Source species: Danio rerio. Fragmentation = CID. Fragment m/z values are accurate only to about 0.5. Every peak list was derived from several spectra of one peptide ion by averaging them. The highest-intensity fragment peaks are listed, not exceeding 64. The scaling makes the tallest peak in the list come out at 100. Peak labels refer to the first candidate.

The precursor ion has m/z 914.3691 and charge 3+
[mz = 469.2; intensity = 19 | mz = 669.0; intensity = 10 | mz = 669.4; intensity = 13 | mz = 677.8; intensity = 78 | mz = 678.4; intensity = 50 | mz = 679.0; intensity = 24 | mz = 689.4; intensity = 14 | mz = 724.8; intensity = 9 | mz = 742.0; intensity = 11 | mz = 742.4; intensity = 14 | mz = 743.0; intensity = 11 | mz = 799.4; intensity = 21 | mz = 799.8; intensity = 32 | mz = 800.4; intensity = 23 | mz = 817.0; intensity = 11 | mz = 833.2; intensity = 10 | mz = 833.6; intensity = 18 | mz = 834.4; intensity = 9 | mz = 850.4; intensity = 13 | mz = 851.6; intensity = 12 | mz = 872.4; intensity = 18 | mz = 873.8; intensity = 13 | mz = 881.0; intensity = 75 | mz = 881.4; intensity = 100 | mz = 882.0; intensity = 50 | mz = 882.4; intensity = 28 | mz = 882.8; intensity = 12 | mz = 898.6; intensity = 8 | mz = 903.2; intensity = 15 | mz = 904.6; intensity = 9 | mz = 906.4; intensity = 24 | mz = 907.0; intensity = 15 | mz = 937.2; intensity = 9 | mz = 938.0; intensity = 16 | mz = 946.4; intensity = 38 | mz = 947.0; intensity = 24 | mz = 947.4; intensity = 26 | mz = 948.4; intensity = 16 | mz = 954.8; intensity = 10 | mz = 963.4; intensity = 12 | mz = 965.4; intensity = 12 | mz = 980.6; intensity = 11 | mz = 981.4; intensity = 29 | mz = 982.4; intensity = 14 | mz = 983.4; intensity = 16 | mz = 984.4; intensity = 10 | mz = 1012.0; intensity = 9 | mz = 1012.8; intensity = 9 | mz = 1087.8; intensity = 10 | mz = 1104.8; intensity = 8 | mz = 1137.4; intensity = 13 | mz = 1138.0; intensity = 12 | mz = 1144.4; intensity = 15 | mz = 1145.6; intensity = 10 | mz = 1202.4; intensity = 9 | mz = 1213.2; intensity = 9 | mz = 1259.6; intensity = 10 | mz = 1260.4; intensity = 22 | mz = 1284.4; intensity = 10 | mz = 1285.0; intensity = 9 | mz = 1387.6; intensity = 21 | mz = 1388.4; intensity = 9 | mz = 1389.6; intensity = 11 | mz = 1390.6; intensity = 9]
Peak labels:
ion	m/z
y(3)	469.2
y(5)	689.4
y(7)	833.6
y(8)	980.6
y(11)^2	677.8
y(12)^2	742.0
y(13)^2	799.4
y(14)^2	881.0
y(15)^2	946.4
y(16)^2	1012.0
b(7)	850.4
b(8)	981.4
b(9)	1144.4
b(10)	1259.6
b(11)	1387.6
b(15)^2	954.8
b(16)^2	983.4
b(8)-H2O or y(8)-NH3	963.4
y(7)+i	834.4
b(8)+i	982.4
b(9)+i	1145.6
b(11)+i	1388.4
Best match: VESGC[+57.0215]WMMYDQPNYM[+15.9949]GSGYFFR [99%]
Intensity explained: 38% | Cleavages seen: 11 of 21 | Stretches of unproven order: V1-W6, P12-Y14, G18-Y19, F20-R22